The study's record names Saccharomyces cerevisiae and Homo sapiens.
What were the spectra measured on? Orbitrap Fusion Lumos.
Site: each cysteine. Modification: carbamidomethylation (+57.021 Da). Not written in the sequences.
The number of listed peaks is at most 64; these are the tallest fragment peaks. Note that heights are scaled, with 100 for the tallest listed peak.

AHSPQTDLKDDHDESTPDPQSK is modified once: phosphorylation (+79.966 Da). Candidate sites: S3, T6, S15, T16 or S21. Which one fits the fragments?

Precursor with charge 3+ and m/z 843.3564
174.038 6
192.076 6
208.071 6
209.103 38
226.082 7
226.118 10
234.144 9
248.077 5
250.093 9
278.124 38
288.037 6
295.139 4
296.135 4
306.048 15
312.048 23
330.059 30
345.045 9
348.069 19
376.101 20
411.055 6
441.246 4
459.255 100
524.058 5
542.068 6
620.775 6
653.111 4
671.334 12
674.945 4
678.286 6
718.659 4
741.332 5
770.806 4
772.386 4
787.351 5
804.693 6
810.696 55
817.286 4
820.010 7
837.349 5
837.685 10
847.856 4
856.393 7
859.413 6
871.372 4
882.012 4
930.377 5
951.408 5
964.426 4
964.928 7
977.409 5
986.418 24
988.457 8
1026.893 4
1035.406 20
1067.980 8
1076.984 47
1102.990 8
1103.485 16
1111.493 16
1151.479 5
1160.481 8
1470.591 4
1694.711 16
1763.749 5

Looking at b(3) at 376.101, y(17)++ at 964.426 and y(19)++ at 1076.984, the match is with S3, not with T6. Compatible with b(3) at 376.101, y(19)++ at 1076.984 and y(10) at 1103.485: S3. Not compatible: S15. Ion(s) b(3) at 376.101, y(19)++ at 1076.984 and y(10) at 1103.485: match for S3, no match for T16. Answer: S3 (AHS(ph)PQTDLKDDHDESTPDPQSK).

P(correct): 99%
Fragment ions: 234.144 (y(2)); 459.255 (y(4)); 671.334 (y(6)); 772.386 (y(7)); 859.413 (y(8)); 988.457 (y(9)); 1103.485 (y(10)); 620.775 (y(11)++); 678.286 (y(12)++); 1470.591 (y(13)); 856.393 (y(15)++); 964.426 (y(17)++); 1076.984 (y(19)++); 1160.481 (y(20)++); 209.103 (b(2)); 376.101 (b(3)); 817.286 (b(7)); 930.377 (b(8)); 770.806 (b(13)++); 1035.406 (b(18)++); 441.246 (y(4)-H2O); 1067.980 (y(19)-H2O++); 1111.493 (y(20)-H3PO4++); 1151.479 (y(20)-H2O++); 278.124 (b(3)-H3PO4); 986.418 (b(18)-H3PO4++); 1026.893 (b(18)-NH3++); 810.696 (p-H3PO4+++); 837.349 (p-H2O+++); 837.685 (p-NH3+++); 226.118 (PQ internal); 964.928 (y(17)++ M+1)